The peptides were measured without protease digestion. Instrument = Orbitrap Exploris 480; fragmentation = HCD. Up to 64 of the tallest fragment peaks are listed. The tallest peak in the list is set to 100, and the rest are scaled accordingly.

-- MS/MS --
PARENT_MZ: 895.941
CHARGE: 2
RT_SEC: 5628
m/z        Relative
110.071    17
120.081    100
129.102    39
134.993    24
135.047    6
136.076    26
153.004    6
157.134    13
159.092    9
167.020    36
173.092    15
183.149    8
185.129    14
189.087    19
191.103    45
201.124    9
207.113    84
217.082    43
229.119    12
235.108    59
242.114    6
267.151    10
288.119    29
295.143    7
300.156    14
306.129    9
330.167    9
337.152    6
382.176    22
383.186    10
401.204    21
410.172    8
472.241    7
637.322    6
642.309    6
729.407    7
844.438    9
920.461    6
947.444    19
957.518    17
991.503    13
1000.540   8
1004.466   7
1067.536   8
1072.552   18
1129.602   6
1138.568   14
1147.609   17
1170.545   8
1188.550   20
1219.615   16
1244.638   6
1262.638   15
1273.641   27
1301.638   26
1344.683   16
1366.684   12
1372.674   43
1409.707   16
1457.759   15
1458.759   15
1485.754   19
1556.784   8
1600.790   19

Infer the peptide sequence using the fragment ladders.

From precursor m/z 895.941 and charge 2+, the neutral mass comes to 1789.867 Da.

In the y series, reading runs from the C-terminus and begins at water plus a proton (19.018):
y2 191.103: +172.085 = a gap that could be A + T
y3 306.129: +115.026 = D
y(n) 844.438: +538.309 = a gap of unknown composition
y(n) 1000.540: +156.102 = R
y(n) 1147.609: +147.069 = F
y(n) 1262.638: +115.029 = D
y(n) 1409.707: +147.069 = F
y(n) 1556.784: +147.077 = F
Intact peptide (MH+) less the final y ion: 234.09 = a gap that could be A + Y, or F + S

With a proton (1.007) as the starting point, the b ladder from the N-terminus reads:
b2 235.108: +234.101 = a gap that could be A + Y, or F + S, or H + P
b3 382.176: +147.068 = F
b(n) 947.444: +565.268 = a gap of unknown composition
b(n) 1004.466: +57.022 = G
b(n) 1188.550: +184.084 = a gap that could be P + S
b(n) 1301.638: +113.088 = L/I
b(n) 1372.674: +71.036 = A
b(n) 1485.754: +113.080 = L/I
b(n) 1600.790: +115.036 = D
Mass difference, last b ion to MH+ minus H2O: 172.07 = a gap that could be A + T

So far the sequence reads <gap 234.101>FFDFRG<gap 184.084>LALD<gap 172.085>, with masses in place of the unread parts. Each L may be isoleucine.

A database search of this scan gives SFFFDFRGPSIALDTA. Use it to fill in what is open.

- SF: calculated 234.100, observed 234.101
- PS: calculated 184.085, observed 184.084
- TA: calculated 172.085, observed 172.085
Whole peptide: calculated 1789.868 Da, measured 1789.867.

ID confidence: 0.99
Ion assignments:
120.08 imm(F)
157.13 internal IA-CO
173.09 y2-H2O
185.13 internal IA
189.09 internal DT-CO
191.10 y2
201.12 internal SI
207.11 a2
217.08 internal DT
229.12 internal LD
235.11 b2
242.11 internal GPS
267.15 internal FF-CO
288.12 y3-H2O
295.14 internal FF
300.16 internal ALD
306.13 y3
330.17 internal LDT
382.18 b3
401.20 y4-H2O
410.17 internal FFD
472.24 y5-H2O
642.31 b11-H2O²⁺
844.44 y9
947.44 b7
1000.54 y10
1004.47 b8
1129.60 y11-H2O
1147.61 y11
1170.55 b10-H2O
1188.55 b10
1244.64 y12-H2O
1262.64 y12
1273.64 a11
1301.64 b11
1344.68 a12
1372.67 b12
1409.71 y13
1457.76 a13
1458.76 a13 13C
1485.75 b13
1556.78 y14
1600.79 b14